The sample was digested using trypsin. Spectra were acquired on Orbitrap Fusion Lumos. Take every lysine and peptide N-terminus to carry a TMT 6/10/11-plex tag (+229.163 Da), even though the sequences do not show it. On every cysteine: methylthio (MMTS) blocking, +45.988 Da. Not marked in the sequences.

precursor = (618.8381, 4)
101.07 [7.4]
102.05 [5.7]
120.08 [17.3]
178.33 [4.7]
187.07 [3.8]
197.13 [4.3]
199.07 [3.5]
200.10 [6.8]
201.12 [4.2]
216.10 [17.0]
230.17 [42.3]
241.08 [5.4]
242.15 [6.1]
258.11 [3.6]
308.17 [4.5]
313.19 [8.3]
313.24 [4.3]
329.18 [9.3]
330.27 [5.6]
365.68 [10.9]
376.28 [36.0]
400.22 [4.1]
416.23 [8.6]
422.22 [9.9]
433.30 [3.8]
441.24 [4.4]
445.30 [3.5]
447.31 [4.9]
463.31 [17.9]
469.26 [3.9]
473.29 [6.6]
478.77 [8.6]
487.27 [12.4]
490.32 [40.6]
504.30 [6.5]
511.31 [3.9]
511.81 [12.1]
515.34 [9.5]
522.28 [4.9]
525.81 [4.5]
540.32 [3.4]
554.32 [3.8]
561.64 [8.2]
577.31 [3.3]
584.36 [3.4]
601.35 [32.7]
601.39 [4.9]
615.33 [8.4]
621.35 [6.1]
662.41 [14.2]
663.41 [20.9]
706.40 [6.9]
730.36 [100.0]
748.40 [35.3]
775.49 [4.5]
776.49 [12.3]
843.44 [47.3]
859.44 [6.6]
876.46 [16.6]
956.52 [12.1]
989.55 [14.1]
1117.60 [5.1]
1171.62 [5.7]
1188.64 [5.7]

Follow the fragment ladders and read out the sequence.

With m/z 618.8381 and charge 4+, the precursor has a neutral mass of 2471.323 Da.

Here is the y series, read from the C-terminus and starting from water plus a proton (19.018):
y1 376.28: +357.26 = K(+229.16)
y2 490.32: +114.04 = N
y4 748.40: +258.08 = maybe E + E
y5 876.46: +128.06 = Q
y6 989.55: +113.09 = L/I
y7 1117.60: +128.05 = Q
y8 1188.64: +71.04 = A
From the end of the y ladder to the whole peptide (MH+): 1283.69 = a stretch of undetermined residues

The b ladder begins at 1.007 (a proton) and is read from the N-terminus:
b(n) 416.23: +415.22 = maybe W, or A + D, or E + G, after taking off the terminal +229.16; order not shown
b(n) 487.27: +71.04 = A
b(n) 615.33: +128.06 = Q
b(n) 730.36: +115.03 = D
b(n) 843.44: +113.08 = L/I
b(n) 956.52: +113.08 = L/I
b(n) 1171.62: +215.10 = maybe N + T, or Q + S; order not shown

b 1171.62 plus y 1188.64 differs from the neutral mass plus two protons by 113.08 = L/I

What the steps support is <gap 415.22>AQDLL<gap 215.10>LAQLQ<gap 258.08>NK; they leave the rest open. I and L are not distinguished.

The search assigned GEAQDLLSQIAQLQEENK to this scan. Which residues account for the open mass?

The gap of 415.22 is [TMT6plex]-GE, calculated 415.227.
The gap of 215.10 is SQ, calculated 215.091.
The gap of 258.08 is EE, calculated 258.085.
Its calculated mass is 2471.327 Da, and the precursor gives 2471.323.

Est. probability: 99%
Interpreted peaks: b5 (730.36); b6 (843.44); intact tag (230.17); y2 (490.32); y1 (376.28); y4 (748.40); y3-H2O (601.35); int. SQ (216.10); y5 (876.46); y6 (989.55); b3 (487.27); b7 (956.52); int. LSQ (329.18); b2 (416.23); b4 (615.33); int. QIA (313.19); Q immonium (101.07); int. AQ (200.10); y2-NH3 (473.29); y5-NH3 (859.44); int. QI (242.15); b9 (1171.62); E immonium (102.05); y8 (1188.64); y7 (1117.60); int. QIAQ (441.24); int. LS (201.12); int. SQIA (400.22); b3-H2O (469.26); int. QE (258.11)